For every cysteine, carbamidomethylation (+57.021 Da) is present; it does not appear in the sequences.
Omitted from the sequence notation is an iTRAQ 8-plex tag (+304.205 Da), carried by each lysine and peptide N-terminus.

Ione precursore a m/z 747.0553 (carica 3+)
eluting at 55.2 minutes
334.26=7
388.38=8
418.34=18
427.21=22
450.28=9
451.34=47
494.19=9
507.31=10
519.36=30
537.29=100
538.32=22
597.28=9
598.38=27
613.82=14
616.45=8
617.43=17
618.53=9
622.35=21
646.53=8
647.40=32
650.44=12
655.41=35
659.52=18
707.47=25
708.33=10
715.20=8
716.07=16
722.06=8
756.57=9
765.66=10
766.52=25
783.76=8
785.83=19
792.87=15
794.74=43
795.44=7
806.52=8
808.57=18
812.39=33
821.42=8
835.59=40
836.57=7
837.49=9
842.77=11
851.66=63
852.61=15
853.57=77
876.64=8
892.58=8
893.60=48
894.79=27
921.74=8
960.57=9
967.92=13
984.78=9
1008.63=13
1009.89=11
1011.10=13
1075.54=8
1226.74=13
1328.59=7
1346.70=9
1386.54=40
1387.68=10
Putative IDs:
- TIQFVDW[Dioxidation]CPTGFK (90%)
Elemental formula: C89[13C]14H155N23[15N]2O28S; Monoisotopic mass: 2238.1604 Da; Share of listed intensity explained: 45%; Bonds covered: 10 of 12; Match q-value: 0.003; Order not fixed by the main ion series: T1-I2, F4-V5
Fragment assignments:
y5	853.57
b5	893.60
y1	451.34
b8	1386.54
y3	655.41
b11-18^2	812.39
b3	647.40
b2	519.36
y2	598.38
b5+i	894.79
a4	766.52
b10^2	792.87
b7^2	613.82
b7	1226.74
b6	1008.63
y6^2	507.31
b8+i	1387.68
y8	1346.70
y4	756.57
y7^2	616.45
b11^2	821.42
b10-18^2	783.76
b5-17	876.64
y8-18	1328.59

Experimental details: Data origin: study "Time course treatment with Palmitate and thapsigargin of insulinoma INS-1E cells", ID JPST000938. Source species: Rattus rattus. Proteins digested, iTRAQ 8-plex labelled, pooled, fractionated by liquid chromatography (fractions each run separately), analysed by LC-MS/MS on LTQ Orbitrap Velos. Sample conditions: material: INS-1E insulinoma cells; strain: INS-1E. Digested with trypsin. Acquisition details: instrument LTQ Orbitrap Velos, fragmentation CID. MS2 resolution: low (0.5 m/z tolerance).